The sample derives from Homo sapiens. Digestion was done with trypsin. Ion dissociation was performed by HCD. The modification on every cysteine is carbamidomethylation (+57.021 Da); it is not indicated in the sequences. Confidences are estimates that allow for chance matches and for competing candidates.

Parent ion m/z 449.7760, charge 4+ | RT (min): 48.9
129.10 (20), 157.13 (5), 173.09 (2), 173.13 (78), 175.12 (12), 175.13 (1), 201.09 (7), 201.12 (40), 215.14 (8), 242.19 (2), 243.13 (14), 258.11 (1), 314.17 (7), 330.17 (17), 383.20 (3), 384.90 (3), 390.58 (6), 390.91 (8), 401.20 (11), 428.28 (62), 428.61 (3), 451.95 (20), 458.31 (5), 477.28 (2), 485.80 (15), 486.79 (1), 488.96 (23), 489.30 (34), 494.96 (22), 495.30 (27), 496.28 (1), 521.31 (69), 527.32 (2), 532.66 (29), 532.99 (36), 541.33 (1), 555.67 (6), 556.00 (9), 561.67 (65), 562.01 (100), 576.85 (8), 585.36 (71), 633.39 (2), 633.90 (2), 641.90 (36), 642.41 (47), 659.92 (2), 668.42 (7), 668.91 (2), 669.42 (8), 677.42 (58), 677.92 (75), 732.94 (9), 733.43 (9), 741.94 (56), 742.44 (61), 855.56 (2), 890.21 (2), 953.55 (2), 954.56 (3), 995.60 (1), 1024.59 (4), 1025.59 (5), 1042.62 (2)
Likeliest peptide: ISLEALKADAVARLVAR (high, 99%)
Mods: none; Chemical formula: C79H142N24O23; Precursor mass error: +3.9 ppm; Bonds covered: 11 of 16; Neutral mass: 1795.075 Da; Order not fixed by the main ion series: A10-R13, L14-A16
Marked peaks:
mz,ion
562.01,y_16+++ isotope
173.13,a_2
677.92,y_13++ isotope
585.36,y_11++
521.31,y_10++
561.67,y_16+++
428.28,y_8++
742.44,y_14++ isotope
677.42,y_13++
741.94,y_14++
642.41,y_12++ isotope
201.12,b_2
641.90,y_12++
532.99,y_15+++ isotope
532.66,y_15+++
495.30,y_14+++ isotope
494.96,y_14+++
451.95,y_13+++
330.17,internal SLE
485.80,y_9++
243.13,internal LE
175.12,y_1
401.20,internal SLEA
732.94,y_14-H2O++
733.43,y_14-NH3++
576.85,y_11-NH3++
215.14,internal LE-CO
390.91,y_11+++ isotope
201.09,internal EA
668.42,y_6-NH3
314.17,internal LEA
390.58,y_11+++
458.31,y_4
1025.59,y_10-NH3 isotope
1024.59,y_10-NH3
855.56,y_8
242.19,internal LK
173.09,internal EA-CO
668.91,y_13-NH3++
633.90,y_12-NH3++ isotope
633.39,y_12-NH3++
477.28,y_9-NH3++
496.28,b_5-H2O
258.11,internal ADA